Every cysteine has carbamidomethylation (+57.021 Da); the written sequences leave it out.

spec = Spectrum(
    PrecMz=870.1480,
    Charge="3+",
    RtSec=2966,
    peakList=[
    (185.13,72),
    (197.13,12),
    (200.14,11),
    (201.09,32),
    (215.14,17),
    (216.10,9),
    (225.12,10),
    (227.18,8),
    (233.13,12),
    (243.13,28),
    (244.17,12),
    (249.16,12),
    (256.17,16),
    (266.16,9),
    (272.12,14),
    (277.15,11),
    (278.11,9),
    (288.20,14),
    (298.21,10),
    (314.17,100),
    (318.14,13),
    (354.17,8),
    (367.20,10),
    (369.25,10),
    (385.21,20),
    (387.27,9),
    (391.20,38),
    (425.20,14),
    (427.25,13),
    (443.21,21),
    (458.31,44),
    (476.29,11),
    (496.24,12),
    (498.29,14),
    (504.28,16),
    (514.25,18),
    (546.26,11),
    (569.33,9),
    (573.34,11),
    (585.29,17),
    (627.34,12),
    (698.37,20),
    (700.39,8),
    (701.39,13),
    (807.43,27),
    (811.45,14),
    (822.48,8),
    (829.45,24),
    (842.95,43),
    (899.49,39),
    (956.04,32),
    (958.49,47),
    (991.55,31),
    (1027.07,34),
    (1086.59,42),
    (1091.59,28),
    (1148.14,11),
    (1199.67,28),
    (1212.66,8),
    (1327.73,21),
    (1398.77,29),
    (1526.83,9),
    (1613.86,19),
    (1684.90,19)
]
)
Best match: IAELEAALLASQAQLKEQQDAVLR (99%)
Mods: none; Monoisotopic mass: 2607.4232 Da; Precursor mass error: -0.4 ppm; Share of listed intensity explained: 78%; Cleavages seen: 21 of 23; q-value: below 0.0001; Protein's organism: Aliivibrio salmonicida
Peak assignments: 288.20: y2 | 387.27: y3 | 458.31: y4 | 573.34: y5 | 701.39: y6 | 829.45: y7 | 958.49: y8 | 1086.59: y9 | 1199.67: y10 | 1327.73: y11 | 1398.77: y12 | 1526.83: y13 | 1613.86: y14 | 807.43: y14(2+) | 1684.90: y15 | 842.95: y15(2+) | 899.49: y16(2+) | 956.04: y17(2+) | 991.55: y18(2+) | 1027.07: y19(2+) | 1091.59: y20(2+) | 1148.14: y21(2+) | 1212.66: y22(2+) | 185.13: b2 | 314.17: b3 | 427.25: b4 | 627.34: b6 | 698.37: b7 | 811.45: b8 | 201.09: internal AE | 215.14: internal EL-CO | 216.10: internal SQ | 225.12: internal EL-H2O | 227.18: internal LL | 243.13: internal EL | 256.17: internal AAL | 272.12: internal EAA | 298.21: internal ALL | 369.25: internal AALL | 385.21: internal LEAA | 443.21: internal AELE

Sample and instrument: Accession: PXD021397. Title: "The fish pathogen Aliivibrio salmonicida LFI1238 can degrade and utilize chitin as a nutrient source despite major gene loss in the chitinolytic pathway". Sample from Aliivibrio salmonicida LFI1238. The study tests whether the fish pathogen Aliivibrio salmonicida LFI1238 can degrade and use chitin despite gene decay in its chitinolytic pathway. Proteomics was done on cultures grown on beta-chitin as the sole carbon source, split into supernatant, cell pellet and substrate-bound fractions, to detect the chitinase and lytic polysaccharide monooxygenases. Recorded for this sample: strain: LFI1238; medium: minimal medium with 1% beta-chitin as sole carbon source; time: mid-exponential phase. Digestion: trypsin. MS/MS on Q Exactive, fragmentation by HCD.